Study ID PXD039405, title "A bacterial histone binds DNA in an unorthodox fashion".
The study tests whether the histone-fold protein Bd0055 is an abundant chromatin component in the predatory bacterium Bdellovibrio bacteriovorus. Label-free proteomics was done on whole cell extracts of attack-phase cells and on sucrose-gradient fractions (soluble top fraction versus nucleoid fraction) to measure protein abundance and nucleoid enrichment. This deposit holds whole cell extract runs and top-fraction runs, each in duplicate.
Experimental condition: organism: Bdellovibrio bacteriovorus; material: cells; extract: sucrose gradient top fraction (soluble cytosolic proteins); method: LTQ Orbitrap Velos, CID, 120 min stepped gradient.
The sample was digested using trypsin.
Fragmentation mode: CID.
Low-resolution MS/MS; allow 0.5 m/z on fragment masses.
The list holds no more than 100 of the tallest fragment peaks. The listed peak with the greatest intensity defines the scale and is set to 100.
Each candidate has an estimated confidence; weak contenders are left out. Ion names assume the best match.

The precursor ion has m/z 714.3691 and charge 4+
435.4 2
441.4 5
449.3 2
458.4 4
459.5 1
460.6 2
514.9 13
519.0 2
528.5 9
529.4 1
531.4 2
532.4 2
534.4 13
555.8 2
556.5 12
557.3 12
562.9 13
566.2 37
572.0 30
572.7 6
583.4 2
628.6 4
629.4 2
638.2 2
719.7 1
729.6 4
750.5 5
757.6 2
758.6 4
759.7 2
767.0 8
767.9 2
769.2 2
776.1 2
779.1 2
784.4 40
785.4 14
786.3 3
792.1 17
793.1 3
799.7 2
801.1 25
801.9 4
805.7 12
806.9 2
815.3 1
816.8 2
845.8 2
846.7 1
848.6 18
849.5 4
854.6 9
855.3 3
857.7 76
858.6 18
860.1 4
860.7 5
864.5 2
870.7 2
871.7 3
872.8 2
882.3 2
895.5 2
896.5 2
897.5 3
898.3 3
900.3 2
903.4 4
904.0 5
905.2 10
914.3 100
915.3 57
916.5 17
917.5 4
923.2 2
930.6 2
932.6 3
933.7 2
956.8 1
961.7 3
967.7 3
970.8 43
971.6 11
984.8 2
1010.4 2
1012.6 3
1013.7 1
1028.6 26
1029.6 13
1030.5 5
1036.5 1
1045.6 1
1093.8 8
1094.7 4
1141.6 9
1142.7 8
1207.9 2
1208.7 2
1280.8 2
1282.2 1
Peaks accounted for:
mz,ion
441.4,y3 +FFK
556.5,y4 +D
1028.6,y8
514.9,y8++
1141.6,y9 +I
1012.6,b8
750.5,b12++
801.1,b13++ +T
534.4,b13+++
572.0,b14+++ +L
914.3,b15++ +I
970.8,b16++ +I
1093.8,b18++ +MD
805.7,b20+++ +ID
905.2,b15-H2O++
784.4,y6 or b6
792.1,b13-H2O++ or y13-NH3++
848.6,b14-H2O++ or b21-H2O+++
857.7,b14++ or y14++
1013.7,b8 isotope
1029.6,y8 isotope
1142.7,y9 isotope
Candidate: YLQLHEIDKDPM[+15.9949]TLIIMDIDFFK
Reliability: very high
Modifications: oxidation on M12
Chemical formula: C132H204N28O38S2
Calculated mass: 2853.4333 Da
Mass error: +4.9 ppm
Share of listed intensity explained: 57%
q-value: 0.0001
Protein: diguanylate cyclase (B9G79_11600, A0A1Z3N9L6)
Protein positions: 220-242
Precursor neutral mass: 2853.447 Da
Residues the ladder does not order: Y1-D8, K9-M12, M17-D18, F21-K23